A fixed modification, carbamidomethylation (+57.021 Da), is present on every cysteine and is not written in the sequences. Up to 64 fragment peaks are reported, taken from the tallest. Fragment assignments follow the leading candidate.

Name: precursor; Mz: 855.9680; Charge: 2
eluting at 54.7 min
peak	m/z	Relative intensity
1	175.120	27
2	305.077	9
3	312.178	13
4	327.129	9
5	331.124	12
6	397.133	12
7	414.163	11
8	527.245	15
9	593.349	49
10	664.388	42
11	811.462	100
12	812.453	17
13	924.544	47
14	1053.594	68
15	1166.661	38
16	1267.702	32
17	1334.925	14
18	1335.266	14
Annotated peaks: 175.120 = y1 | 312.178 = y2 | 593.349 = y5 | 664.388 = y6 | 811.462 = y7 | 924.544 = y8 | 1053.594 = y9 | 1166.661 = y10 | 1267.702 = y11 | 527.245 = b5-H2O | 331.124 = int. SNE
Ranked matches:
- ISNETLEIFAPLAHR (confidence 0.99)
Molecular formula: C77H123N21O23
Theoretical neutral mass: 1709.9101 Da
Mass error: +6.6 ppm
Cleavages seen: 9 of 14
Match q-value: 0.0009
Source protein: GTP pyrophosphokinase (relA, O54408)
Observed mass: 1709.921 Da
Residues the ladder does not order: I1-E4, P11-A13

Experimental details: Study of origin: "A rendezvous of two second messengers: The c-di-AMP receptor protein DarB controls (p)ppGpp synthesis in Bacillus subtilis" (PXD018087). The origin of the sample is Bacillus subtilis subsp. subtilis str. 168. Pull-down eluates separated by SDS-PAGE; gel bands in-gel trypsin digested, C18 StageTip cleanup; nano-RSLC on Acclaim PepMap C18 50 cm column; Q Exactive HF or LTQ Orbitrap Velos, data-dependent top10 HCD. Cleavage enzyme: trypsin. The technique used to fragment the peptides was HCD.